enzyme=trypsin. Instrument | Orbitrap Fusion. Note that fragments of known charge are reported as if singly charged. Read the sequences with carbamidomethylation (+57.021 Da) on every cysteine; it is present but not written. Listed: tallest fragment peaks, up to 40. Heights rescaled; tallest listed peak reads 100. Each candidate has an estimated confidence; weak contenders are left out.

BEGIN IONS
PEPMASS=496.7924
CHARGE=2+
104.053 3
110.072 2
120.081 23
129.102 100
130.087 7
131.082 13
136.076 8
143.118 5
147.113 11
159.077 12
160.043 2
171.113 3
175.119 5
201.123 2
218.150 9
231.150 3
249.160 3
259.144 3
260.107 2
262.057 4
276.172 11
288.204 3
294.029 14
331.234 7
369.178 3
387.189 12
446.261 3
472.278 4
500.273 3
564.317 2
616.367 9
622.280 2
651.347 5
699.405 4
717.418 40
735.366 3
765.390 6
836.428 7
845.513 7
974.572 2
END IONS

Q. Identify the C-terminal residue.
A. Lysine [K].

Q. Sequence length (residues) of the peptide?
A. It contains 9 residues.

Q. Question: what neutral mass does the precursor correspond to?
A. Subtract 1.00728 from the m/z and multiply the result by 2: 991.570 Da.

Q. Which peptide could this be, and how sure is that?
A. {"FKTGLDIAK": "almost certain, 99%"}

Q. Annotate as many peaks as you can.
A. 120.081 F immonium; 129.102 y1-H2O; 130.087 y1-NH3; 147.113 y1; 201.123 y2-NH3; 218.150 y2; 259.144 b2-NH3; 276.172 b2; 331.234 y3; 387.189 internal TGLD; 446.261 y4; 616.367 y6; 699.405 y7-H2O; 717.418 y7; 845.513 y8

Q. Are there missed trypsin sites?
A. Missed cleavages: 1; C-terminal to K2.

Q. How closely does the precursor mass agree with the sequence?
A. Error 0.0 ppm vs. calculated m/z 496.7924.

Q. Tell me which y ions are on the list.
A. y1, y2, y3, y4, y6, y7 and y8.

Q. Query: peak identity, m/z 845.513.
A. m/z 845.513 corresponds to y8, i.e. the last 8 residues (KTGLDIAK), charge 1+.